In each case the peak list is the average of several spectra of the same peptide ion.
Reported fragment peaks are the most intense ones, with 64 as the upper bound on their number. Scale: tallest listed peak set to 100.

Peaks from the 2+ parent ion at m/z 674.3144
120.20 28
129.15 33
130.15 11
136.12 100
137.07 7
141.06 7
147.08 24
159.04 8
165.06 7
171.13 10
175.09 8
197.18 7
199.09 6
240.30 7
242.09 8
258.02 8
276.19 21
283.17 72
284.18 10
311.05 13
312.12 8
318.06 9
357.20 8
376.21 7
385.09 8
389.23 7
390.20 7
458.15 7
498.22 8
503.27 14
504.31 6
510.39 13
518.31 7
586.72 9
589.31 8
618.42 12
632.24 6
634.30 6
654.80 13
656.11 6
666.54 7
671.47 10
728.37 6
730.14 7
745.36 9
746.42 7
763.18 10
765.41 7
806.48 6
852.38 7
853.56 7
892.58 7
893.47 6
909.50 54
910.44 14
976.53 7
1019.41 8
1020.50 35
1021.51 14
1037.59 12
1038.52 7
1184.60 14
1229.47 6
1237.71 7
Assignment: YFQGSFDNLEK (99%)
Molecular formula: C62H86N14O20
Matched intensity: 50%
Identified fragments: 147.08 [y1], 276.19 [y2], 389.23 [y3], 503.27 [y4], 618.42 [y5], 765.41 [y6], 852.38 [y7], 909.50 [y8], 1037.59 [y9], 1184.60 [y10], 311.05 [b2], 129.15 [y1-H2O], 892.58 [y8-NH3], 1019.41 [y9-H2O], 1020.50 [y9-NH3], 510.39 [y9-H2O 2+], 283.17 [a2], 120.20 [F immonium], 504.31 [y4 M+1], 910.44 [y8 M+1], 1021.51 [y9-NH3 M+1], 1038.52 [y9 M+1]

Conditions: Sample origin: Zea mays. Fragmentation: HCD. The fragment scans are low resolution (about ±0.5 m/z).